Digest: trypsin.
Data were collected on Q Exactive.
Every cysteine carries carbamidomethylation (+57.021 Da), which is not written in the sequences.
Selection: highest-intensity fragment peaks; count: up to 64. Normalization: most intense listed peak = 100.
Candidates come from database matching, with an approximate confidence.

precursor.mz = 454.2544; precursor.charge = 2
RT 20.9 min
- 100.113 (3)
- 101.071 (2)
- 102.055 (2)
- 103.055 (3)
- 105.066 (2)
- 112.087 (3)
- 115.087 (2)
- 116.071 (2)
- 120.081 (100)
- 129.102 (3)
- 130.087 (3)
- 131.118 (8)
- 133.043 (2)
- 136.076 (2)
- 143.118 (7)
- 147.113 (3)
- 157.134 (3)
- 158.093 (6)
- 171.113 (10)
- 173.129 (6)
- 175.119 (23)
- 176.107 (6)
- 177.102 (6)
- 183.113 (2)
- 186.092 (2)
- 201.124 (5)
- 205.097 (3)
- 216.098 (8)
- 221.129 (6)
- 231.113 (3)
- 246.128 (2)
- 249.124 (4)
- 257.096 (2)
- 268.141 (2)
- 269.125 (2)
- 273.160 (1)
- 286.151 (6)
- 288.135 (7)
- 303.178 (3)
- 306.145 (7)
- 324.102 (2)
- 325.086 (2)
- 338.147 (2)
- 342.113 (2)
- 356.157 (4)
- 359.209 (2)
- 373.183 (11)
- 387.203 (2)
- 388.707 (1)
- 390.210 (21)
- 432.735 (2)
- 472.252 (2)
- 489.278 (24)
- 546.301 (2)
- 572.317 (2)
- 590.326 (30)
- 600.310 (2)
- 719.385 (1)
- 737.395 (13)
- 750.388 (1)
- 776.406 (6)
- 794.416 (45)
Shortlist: {"IGFTVSQR": "confident"}
Mods: none
Theoretical neutral mass: 906.4923 Da
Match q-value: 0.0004
Neutral mass: 906.494 Da
Assigned peaks: 101.07: imm(Q) | 112.09: imm(R-NH3) | 120.08: imm(F) | 143.12: a2 | 158.09: y1-NH3 | 171.11: b2 | 173.13: int. TV-CO | 175.12: y1 | 177.10: int. GF-CO | 183.11: int. TV-H2O | 201.12: int. TV | 205.10: int. GF | 216.10: int. SQ | 221.13: int. FT-CO | 231.11: int. FT-H2O | 249.12: int. FT | 286.15: y2-NH3 | 288.14: int. GFT-H2O | 303.18: y2 | 306.15: int. GFT | 373.18: y3-NH3 | 388.71: y7-H2O++ | 390.21: y3 | 472.25: y4-NH3 | 489.28: y4 | 572.32: y5-H2O | 590.33: y5 | 719.39: y6-H2O | 737.40: y6 | 776.41: y7-H2O | 794.42: y7